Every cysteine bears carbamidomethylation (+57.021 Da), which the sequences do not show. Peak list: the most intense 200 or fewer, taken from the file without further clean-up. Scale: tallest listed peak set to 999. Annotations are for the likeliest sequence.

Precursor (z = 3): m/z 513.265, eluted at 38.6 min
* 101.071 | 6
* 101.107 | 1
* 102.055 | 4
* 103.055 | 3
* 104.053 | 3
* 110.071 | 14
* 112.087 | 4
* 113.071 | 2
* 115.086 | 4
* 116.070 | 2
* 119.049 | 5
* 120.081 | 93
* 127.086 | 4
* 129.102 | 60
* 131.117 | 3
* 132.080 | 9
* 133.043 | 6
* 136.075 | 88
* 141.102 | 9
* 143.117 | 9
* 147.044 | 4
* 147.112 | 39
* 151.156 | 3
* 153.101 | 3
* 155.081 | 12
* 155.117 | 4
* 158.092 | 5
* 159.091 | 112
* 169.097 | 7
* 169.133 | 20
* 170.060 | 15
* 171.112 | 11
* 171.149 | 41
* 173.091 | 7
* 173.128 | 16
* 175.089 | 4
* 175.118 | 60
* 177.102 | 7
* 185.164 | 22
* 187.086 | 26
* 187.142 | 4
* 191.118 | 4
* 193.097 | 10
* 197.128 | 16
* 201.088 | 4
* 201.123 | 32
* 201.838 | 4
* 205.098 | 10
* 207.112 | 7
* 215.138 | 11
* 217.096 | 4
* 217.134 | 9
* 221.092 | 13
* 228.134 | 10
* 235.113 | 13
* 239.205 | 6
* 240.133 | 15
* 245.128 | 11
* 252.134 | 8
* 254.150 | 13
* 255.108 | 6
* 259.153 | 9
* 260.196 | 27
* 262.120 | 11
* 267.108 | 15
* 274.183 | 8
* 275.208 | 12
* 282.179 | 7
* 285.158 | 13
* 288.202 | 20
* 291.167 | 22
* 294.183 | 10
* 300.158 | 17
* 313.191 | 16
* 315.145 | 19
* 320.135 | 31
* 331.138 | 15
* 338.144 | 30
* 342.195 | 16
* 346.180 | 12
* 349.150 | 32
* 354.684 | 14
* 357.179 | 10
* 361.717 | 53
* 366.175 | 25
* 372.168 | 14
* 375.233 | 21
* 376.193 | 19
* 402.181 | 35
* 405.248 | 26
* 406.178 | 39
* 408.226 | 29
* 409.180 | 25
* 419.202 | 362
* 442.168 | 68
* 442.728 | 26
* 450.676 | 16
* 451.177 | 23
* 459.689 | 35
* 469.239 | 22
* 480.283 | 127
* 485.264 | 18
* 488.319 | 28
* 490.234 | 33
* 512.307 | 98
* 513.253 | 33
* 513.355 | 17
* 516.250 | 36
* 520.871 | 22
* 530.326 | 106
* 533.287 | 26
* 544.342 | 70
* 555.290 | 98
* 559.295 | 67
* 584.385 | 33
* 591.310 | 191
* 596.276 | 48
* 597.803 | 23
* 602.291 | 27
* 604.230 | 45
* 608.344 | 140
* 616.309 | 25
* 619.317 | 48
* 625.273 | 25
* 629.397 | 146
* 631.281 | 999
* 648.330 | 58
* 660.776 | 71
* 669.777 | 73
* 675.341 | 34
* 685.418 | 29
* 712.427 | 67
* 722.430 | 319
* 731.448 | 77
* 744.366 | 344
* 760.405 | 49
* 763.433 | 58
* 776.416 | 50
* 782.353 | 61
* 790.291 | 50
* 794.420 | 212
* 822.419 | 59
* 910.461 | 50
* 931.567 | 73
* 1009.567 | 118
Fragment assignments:
m/z 147.112: y1 +K
m/z 260.196: y2 +I
m/z 480.283: y4 +GY
m/z 608.344: y5 +Q
m/z 794.420: y6 +W
m/z 419.202: b3 +RFD
m/z 516.250: b4 +P
m/z 631.281: b5 +D
m/z 744.366: b6 +L
m/z 129.102: y1-H2O
m/z 405.248: y3-H2O
m/z 591.310: y5-NH3
m/z 402.181: b3-NH3
m/z 193.097: internal GY-CO
m/z 221.092: internal GY
m/z 315.145: internal WQ
m/z 349.150: internal QGY
m/z 372.168: internal WQG
m/z 101.071: immonium Q
m/z 101.107: immonium K
m/z 112.087: immonium R-NH3
m/z 120.081: immonium F
m/z 136.075: immonium Y
m/z 159.091: immonium W
Leading candidate: RFDPDLWQGYIK [secure]
Modifications: none | Elemental formula: C73H104N18O19 | Theoretical neutral mass: 1536.7725 Da | Cleavages seen: 8 of 11 | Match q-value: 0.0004 | Neutral mass: 1536.773 Da | Order taken from the database: R1-D3, G9-Y10

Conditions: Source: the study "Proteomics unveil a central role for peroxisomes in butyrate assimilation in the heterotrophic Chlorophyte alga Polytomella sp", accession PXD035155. organism=Polytomella sp. SAG 198.80. Recorded for this sample: strain: SAG 198.80; material: cells; medium: HBP medium with butyrate (1 gC/L); time: exponential growth phase. Cleavage enzyme: trypsin. Spectra were acquired on Q Exactive HF.